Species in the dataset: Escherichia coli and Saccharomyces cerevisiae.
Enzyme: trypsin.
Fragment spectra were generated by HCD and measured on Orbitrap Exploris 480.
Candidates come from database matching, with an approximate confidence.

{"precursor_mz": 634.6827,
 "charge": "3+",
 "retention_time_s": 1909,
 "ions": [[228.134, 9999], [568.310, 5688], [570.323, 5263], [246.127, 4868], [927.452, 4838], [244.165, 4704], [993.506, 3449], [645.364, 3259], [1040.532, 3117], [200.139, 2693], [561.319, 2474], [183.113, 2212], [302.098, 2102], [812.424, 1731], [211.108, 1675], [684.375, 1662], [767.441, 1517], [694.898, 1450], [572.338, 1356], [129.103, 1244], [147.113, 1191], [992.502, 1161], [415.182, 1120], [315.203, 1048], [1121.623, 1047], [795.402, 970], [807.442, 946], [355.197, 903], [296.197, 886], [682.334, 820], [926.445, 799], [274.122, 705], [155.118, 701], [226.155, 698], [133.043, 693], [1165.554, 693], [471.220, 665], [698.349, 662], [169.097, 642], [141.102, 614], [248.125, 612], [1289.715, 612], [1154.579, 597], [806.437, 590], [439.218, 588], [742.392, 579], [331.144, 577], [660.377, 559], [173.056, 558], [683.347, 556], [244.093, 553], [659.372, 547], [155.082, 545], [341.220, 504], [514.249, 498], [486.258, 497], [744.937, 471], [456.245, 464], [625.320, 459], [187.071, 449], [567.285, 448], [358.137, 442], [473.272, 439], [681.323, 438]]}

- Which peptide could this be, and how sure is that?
  N[+0.9840]GELVVPAPEKPVPQGAAK (0.98)

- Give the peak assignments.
  y1 (147.11) | y8 (767.44) | y11 (1121.62) | y11++ (561.32) | y13 (1289.72) | y13++ (645.36) | y14++ (694.90) | b2 (173.06) | b3 (302.10) | b4 (415.18) | b5 (514.25) | b11++ (568.31) | y1-H2O (129.10) | y2-H2O (200.14) | a5 (486.26) | int. VVP (296.20) | int. PEK (355.20)

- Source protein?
  Quinoprotein glucose dehydrogenase (gcd, P15877, Escherichia coli), residues 504 to 522.

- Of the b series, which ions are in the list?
  b2, b3, b4, b5 and b11.

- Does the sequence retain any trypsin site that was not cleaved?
  None present.

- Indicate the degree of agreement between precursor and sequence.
  By calculation the m/z is 634.6826, which means an error of +0.2 ppm.